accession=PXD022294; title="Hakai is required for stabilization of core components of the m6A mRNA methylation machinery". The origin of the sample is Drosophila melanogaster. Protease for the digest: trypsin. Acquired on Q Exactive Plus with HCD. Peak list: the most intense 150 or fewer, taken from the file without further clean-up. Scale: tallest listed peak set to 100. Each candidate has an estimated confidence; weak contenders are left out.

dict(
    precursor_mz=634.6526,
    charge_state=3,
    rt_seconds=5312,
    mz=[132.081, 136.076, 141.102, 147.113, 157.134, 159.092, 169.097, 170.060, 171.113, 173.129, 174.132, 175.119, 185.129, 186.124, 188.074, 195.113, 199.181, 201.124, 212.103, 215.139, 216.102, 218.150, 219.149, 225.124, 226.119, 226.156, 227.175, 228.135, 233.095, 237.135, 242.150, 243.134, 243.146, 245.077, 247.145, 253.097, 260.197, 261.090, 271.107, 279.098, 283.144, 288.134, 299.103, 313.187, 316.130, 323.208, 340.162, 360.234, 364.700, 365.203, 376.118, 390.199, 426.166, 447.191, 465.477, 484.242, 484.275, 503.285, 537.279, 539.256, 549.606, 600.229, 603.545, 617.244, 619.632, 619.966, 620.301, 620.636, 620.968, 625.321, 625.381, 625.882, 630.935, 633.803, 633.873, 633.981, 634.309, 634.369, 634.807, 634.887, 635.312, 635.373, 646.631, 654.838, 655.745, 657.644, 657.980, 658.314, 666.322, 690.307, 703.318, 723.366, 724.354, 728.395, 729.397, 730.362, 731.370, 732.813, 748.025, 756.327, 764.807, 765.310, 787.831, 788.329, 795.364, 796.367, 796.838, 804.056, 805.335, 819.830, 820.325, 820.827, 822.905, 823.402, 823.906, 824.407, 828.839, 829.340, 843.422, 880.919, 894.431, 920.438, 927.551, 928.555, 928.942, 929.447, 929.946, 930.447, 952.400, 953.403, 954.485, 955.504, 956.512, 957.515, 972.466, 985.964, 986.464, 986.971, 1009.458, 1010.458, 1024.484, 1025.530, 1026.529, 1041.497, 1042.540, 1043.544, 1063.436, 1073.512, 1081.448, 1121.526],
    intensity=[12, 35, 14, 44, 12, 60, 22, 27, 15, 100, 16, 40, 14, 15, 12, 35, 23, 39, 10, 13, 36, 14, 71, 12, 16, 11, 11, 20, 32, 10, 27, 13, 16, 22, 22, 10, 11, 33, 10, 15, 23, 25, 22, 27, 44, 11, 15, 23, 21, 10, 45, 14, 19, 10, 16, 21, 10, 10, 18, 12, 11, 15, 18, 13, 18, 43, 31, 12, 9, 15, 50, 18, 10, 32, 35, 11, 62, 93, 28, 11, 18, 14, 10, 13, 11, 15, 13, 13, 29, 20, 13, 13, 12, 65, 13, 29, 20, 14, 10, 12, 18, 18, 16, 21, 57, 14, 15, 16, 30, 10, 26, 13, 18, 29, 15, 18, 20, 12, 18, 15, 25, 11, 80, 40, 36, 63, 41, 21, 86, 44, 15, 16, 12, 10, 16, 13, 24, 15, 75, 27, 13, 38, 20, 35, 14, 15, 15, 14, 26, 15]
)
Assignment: IAQITNSTTEDPQINEK (0.90)
Modified residues: none | Monoisotopic mass: 1900.9378 Da | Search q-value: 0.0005 | Observed mass: 1900.936 Da | Stretches of unproven order: I1-A2, I4-S7, P12-Q13, N15-E16
Labelled peaks:
- 728.395: b7
- 147.113: y1
- 313.187: b3
- 364.700: y6 2+
- 843.422: y7
- 972.466: y8
- 1073.512: y9
- 185.129: b2
- 390.199: y3
- 729.397: b7 13C
- 157.134: a2
- 365.203: y6 2+ 13C
- 503.285: y4